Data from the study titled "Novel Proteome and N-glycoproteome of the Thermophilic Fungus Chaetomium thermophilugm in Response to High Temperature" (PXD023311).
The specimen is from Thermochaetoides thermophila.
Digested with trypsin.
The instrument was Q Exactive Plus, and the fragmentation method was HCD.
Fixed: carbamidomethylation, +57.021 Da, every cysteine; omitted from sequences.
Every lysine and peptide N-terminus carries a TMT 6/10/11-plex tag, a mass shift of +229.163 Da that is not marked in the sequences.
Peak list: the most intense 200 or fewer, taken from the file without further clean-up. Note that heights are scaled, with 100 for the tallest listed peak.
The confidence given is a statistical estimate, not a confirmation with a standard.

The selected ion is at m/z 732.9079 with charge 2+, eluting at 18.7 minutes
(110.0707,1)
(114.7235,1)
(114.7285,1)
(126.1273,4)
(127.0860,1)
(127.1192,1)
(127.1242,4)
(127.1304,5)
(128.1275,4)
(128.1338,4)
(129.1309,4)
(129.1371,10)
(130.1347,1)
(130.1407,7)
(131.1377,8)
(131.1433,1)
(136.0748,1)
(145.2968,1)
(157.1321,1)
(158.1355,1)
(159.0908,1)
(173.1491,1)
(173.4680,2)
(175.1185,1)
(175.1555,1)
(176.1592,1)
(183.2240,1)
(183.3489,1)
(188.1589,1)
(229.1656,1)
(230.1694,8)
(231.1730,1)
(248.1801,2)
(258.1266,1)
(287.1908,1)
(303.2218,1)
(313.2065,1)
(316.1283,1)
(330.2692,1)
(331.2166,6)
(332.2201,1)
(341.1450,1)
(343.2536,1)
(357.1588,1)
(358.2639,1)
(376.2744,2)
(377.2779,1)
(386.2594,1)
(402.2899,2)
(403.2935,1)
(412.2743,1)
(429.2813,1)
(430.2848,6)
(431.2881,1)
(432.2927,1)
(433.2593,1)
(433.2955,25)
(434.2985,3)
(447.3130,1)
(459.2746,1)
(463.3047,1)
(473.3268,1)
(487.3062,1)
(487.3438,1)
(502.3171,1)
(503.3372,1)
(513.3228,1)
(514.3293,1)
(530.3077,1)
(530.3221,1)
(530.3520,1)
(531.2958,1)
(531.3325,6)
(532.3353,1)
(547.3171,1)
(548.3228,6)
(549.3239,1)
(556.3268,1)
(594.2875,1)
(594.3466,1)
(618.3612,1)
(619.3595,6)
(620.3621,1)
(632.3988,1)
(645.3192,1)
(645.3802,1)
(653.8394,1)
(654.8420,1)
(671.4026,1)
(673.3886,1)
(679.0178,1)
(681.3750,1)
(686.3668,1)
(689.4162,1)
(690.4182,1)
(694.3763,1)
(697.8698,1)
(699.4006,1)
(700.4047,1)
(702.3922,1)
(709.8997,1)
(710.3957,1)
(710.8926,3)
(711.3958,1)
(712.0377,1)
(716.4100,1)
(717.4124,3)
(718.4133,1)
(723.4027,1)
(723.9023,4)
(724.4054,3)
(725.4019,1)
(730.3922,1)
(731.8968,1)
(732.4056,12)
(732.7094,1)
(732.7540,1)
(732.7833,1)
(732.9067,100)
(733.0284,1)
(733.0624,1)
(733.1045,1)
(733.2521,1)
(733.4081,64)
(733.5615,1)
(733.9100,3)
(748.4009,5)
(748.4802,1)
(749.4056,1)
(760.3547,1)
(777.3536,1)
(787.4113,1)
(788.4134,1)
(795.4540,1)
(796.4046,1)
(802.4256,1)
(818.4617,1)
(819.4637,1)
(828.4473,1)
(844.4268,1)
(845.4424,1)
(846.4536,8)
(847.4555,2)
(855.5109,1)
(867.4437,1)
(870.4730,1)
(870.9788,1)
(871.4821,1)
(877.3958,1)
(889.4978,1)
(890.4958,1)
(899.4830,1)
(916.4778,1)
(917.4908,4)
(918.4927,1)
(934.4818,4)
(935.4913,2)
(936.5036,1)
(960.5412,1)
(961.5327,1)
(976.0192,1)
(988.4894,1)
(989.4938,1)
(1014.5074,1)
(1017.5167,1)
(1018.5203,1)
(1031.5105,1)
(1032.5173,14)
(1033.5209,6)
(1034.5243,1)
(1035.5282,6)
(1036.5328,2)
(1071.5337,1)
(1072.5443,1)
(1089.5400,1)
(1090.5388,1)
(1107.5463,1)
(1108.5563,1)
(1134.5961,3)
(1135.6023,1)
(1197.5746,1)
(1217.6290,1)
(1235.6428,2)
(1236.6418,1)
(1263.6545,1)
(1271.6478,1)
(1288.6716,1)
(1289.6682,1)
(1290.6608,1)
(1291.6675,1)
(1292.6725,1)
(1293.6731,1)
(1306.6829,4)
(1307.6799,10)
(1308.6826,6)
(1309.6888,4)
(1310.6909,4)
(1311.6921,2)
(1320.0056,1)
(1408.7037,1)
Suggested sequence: TVTWEAN(deam)GK, probability 99%
Calculated monoisotopic mass: 1463.8026 Da
Precursor error: -0.9 ppm
Share of listed intensity explained: 66%
Backbone bonds with an ion: 8 of 8
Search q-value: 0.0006
From protein: T-complex protein 1 subunit gamma (CTHT_0002430, G0RZC0)
Location: 204-212
Taxon: Chaetomium thermophilum
Annotated peaks:
126.1273: tag reporter
127.1192: tag reporter
127.1242: tag reporter
127.1304: tag reporter
128.1275: tag reporter
128.1338: tag reporter
129.1309: tag reporter
129.1371: tag reporter
130.1347: tag reporter
130.1407: tag reporter
131.1377: tag reporter
131.1433: tag reporter
159.0908: imm W
230.1694: intact tag
231.1730: intact tag M+1
303.2218: a1
316.1283: internal WE
331.2166: b1
332.2201: b1 M+1
358.2639: y1-H2O
376.2744: y1
377.2779: y1 M+1
402.2899: a2
403.2935: a2 M+1
412.2743: b2-H2O
430.2848: b2
431.2881: b2 M+1
433.2955: y2
434.2985: y2 M+1
503.3372: a3
513.3228: b3-H2O
514.3293: b3-H2O M+1
531.2958: y3-NH3
531.3325: b3
532.3353: b3 M+1
548.3228: y3
549.3239: y3 M+1
619.3595: y4
620.3621: y4 M+1
689.4162: a4
690.4182: a4 M+1
699.4006: b4-H2O
700.4047: b4-H2O M+1
717.4124: b4
718.4133: b4 M+1
723.9023: prec-H2O++
724.4054: prec-H2O++ M+1
730.3922: y5-H2O
732.9067: prec++
748.4009: y5
749.4056: y5 M+1
818.4617: a5
819.4637: a5 M+1
828.4473: b5-H2O
846.4536: b5
847.4555: b5 M+1
889.4978: a6
890.4958: a6 M+1
899.4830: b6-H2O
916.4778: y6-H2O
917.4908: b6
918.4927: b6 M+1
934.4818: y6
935.4913: y6 M+1
1014.5074: b7-H2O
1017.5167: y7-H2O
1018.5203: y7-H2O M+1
1032.5173: b7
1033.5209: b7 M+1
1034.5243: b7 M+2
1035.5282: y7
1036.5328: y7 M+1
1071.5337: b8-H2O
1072.5443: b8-H2O M+1
1089.5400: b8
1090.5388: b8 M+1
1134.5961: y8
1135.6023: y8 M+1